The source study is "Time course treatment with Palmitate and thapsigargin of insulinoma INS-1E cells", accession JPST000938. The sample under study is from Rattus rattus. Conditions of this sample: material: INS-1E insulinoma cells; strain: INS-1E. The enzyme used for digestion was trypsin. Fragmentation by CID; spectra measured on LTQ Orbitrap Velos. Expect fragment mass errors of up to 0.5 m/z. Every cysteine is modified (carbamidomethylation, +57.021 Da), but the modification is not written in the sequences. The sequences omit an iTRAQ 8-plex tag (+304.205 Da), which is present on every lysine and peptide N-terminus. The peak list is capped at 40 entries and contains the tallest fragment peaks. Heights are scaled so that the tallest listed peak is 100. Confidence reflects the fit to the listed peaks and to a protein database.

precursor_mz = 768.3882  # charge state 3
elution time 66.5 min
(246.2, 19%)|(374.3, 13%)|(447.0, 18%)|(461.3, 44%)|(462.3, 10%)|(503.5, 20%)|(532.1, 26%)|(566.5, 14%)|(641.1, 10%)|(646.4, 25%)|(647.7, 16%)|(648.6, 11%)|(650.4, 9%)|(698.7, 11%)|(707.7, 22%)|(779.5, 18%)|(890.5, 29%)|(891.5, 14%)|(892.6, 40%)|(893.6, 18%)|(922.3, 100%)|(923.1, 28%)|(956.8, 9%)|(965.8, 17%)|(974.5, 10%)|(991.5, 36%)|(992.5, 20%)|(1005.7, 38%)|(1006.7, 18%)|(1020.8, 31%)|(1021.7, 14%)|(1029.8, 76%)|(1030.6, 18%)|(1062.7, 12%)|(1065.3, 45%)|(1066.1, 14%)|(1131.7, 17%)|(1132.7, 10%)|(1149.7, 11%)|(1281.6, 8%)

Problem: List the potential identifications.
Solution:
  VM(ox)VELLGSYTEDNASQAR - 99%

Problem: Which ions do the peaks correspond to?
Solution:
- b14++, 922.3
- b16++, 1029.8
- b17++, 1065.3
- y4, 461.3
- b5, 892.6
- b6, 1005.7
- y9, 991.5
- b16-H2O++, 1020.8
- y8, 890.5
- b7++, 532.1
- y6, 646.4
- b10++, 707.7
- b6++, 503.5
- y9 isotope, 992.5
- y2, 246.2
- b6 isotope, 1006.7
- b5++, 447.0
- b4, 779.5
- b5 isotope, 893.6
- b8-H2O, 1131.7
- b15++, 965.8
- y8 isotope, 891.5
- y3, 374.3
- b7, 1062.7
- b10-H2O++, 698.7
- b8, 1149.7
- y4 isotope, 462.3
- y9-NH3, 974.5
- y12-H2O++, 641.1
- b8-H2O isotope, 1132.7
- b15-H2O++, 956.8
- b3, 650.4

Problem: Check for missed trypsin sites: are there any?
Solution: There are none.